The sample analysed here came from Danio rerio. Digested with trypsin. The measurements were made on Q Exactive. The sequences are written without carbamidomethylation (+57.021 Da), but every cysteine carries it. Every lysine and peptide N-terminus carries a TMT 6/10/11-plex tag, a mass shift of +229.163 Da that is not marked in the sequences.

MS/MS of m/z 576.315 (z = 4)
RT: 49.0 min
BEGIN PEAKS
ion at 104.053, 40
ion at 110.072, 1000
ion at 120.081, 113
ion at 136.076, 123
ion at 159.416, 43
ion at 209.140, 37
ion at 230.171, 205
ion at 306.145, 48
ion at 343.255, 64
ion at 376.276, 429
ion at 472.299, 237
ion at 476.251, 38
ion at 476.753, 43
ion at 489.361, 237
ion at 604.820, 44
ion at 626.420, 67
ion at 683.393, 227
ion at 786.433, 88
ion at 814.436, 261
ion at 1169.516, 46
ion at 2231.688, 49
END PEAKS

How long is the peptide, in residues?
16 residues in total.

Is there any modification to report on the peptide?
No, none.

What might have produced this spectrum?
IEPNMHVASFAYSHIK, 0.99

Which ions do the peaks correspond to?
104.053 [Imm-M], 110.072 [Imm-H], 120.081 [Imm-F], 136.076 [Imm-Y], 230.171 [intact tag], 306.145 [internal ASF], 343.255 [b1], 376.276 [y1], 472.299 [b2], 476.251 [b6^2+], 476.753 [b6^2+ M+1], 489.361 [y2], 604.820 [b9^2+], 626.420 [y3], 683.393 [b4], 814.436 [b5]

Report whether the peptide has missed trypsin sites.
None were missed.

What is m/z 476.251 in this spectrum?
The signal at m/z 476.251 corresponds to b6^2+, namely the first 6 residues (IEPNMH), charge 2+.